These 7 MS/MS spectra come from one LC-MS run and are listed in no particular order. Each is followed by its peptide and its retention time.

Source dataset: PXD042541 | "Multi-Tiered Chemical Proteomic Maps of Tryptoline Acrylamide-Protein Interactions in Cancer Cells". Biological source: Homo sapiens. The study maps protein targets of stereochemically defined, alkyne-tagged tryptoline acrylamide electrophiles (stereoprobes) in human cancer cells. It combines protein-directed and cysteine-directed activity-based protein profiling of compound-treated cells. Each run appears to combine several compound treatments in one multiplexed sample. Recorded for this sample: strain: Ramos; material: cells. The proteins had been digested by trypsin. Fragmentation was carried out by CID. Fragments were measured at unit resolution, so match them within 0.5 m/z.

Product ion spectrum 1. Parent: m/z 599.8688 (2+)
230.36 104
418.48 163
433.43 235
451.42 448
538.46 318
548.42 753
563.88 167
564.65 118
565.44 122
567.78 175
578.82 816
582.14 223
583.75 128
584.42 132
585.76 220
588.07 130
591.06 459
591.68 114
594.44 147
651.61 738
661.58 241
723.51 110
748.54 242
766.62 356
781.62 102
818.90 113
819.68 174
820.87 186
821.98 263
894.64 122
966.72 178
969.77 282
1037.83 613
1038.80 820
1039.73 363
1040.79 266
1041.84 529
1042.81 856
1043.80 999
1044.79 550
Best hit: RFFPISK[TMTpro] (highly likely, 95%)
Explained peaks: 433.43 b3-H2O or y1-H2O; 451.42 y1 or b3; 538.46 y2; 548.42 b4; 591.06 precursor-H2O²⁺; 651.61 y3; 661.58 b5; 748.54 b6 or y4; 1042.81 y6
RT: 18.6 min

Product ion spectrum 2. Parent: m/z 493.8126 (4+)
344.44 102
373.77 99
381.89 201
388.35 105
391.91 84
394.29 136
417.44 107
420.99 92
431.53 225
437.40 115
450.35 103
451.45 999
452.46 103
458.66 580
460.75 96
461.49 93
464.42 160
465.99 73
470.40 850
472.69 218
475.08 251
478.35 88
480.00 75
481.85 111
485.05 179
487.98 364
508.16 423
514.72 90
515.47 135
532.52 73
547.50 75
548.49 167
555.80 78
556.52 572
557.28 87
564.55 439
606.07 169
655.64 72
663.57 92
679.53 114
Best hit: VK[TMTpro]DDVDK[TMTpro]LK[TMTpro] (highly likely, 95%)
Explained peaks: 381.89 b4²⁺; 431.53 b5²⁺; 451.45 y1; 452.46 y1 isotope; 470.40 b7³⁺; 480.00 b6-H2O²⁺; 508.16 b8³⁺; 532.52 b2; 556.52 y4²⁺; 564.55 y2; 606.07 y5²⁺; 663.57 y6²⁺
RT: 21.3 min

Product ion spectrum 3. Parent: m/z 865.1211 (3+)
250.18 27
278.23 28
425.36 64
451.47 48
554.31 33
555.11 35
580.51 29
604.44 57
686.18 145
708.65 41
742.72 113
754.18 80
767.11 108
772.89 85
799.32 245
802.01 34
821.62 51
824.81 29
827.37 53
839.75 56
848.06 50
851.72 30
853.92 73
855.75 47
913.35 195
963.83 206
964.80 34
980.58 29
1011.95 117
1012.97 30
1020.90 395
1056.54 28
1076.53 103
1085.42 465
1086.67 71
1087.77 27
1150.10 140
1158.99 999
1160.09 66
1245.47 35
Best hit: NYFENTDILIYVIDSADRK[TMTpro] (almost certain, 99%)
Explained peaks: 250.18 a2; 278.23 b2; 425.36 b3; 451.47 y1; 554.31 b4; 555.11 y7²⁺; 604.44 y8²⁺; 686.18 y9²⁺; 742.72 y10²⁺; 767.11 y17-H2O³⁺ or y17-NH3³⁺; 772.89 y17³⁺; 799.32 y11²⁺; 827.37 y18³⁺; 855.75 y12²⁺; 913.35 y13²⁺; 963.83 y14²⁺; 1011.95 y15-H2O²⁺ or y15-NH3²⁺; 1020.90 y15²⁺; 1076.53 y16-NH3²⁺ or y16-H2O²⁺; 1085.42 y16²⁺; 1150.10 y17-NH3²⁺ or y17-H2O²⁺; 1158.99 y17²⁺
RT: 146.6 min

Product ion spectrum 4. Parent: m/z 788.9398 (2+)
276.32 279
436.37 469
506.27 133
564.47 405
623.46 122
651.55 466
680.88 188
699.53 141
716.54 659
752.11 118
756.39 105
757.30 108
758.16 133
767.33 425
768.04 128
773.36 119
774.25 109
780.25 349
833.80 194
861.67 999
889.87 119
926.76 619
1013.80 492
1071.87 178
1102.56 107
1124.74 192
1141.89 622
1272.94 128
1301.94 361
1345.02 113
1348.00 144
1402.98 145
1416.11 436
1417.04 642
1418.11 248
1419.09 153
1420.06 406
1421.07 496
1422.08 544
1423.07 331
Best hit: [TMTpro]-MQSPIPLTETR (almost certain, 99%)
Explained peaks: 276.32 y2; 436.37 b1; 506.27 y4; 564.47 b2; 623.46 a3; 651.55 b3; 699.53 y6-NH3; 716.54 y6; 780.25 precursor-H2O²⁺; 861.67 b5; 926.76 y8; 1013.80 y9; 1071.87 b7; 1124.74 y10-NH3; 1141.89 y10; 1301.94 b9; 1402.98 b10
RT: 56.9 min

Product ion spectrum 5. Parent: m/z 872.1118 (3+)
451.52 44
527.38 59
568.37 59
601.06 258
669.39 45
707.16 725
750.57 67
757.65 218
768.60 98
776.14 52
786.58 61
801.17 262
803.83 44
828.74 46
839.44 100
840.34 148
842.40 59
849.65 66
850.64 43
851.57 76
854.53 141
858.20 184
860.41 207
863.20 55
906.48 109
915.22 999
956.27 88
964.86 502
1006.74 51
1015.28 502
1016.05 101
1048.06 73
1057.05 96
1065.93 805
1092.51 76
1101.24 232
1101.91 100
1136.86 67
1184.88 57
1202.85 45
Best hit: IGGDAATTVNNSTPDFGFGGQK[TMTpro]R (almost certain, 99%)
Explained peaks: 527.38 y7²⁺; 568.37 b7-H2O; 601.06 y8²⁺; 669.39 b8-H2O; 707.16 y10²⁺; 757.65 y11²⁺; 786.58 b9; 801.17 y12²⁺; 858.20 y13²⁺; 915.22 y14²⁺; 964.86 y15²⁺; 1015.28 y16²⁺; 1065.93 y17²⁺; 1101.24 y18²⁺; 1136.86 y19²⁺
RT: 44.7 min

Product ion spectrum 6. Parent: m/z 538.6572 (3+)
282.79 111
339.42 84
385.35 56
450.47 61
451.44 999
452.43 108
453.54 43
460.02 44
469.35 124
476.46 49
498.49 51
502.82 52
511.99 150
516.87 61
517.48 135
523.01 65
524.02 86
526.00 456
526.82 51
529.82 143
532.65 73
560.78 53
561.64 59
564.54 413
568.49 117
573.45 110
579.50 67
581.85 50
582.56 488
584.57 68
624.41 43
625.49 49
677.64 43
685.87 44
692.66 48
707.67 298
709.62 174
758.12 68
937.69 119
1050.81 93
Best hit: VTGESHIGGVLLK[TMTpro] (almost certain, 99%)
Explained peaks: 282.79 y2²⁺; 339.42 y3²⁺; 451.44 y1; 452.43 y1 isotope; 469.35 b10²⁺; 502.82 y7²⁺; 516.87 b11-H2O²⁺; 526.00 b11²⁺; 564.54 y2; 573.45 b12-H2O²⁺; 582.56 b12²⁺; 677.64 y3; 707.67 y11²⁺; 758.12 y12²⁺; 937.69 b10; 1050.81 b11
RT: 32.8 min

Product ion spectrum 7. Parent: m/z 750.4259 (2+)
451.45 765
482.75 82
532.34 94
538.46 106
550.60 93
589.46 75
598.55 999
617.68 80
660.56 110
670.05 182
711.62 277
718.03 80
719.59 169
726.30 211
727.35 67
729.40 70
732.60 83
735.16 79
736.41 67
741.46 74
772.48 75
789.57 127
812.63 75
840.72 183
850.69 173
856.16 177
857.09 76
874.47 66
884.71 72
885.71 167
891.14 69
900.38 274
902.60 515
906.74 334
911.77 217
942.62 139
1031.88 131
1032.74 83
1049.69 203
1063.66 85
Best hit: VNDFLAEIFK[TMTpro] (almost certain, 99%)
Explained peaks: 451.45 y1; 589.46 b5; 598.55 y2; 660.56 b6; 711.62 y3; 772.48 b7-NH3; 789.57 b7; 840.72 y4; 884.71 b8-H2O; 902.60 b8; 911.77 y5; 1049.69 b9
RT: 127.2 min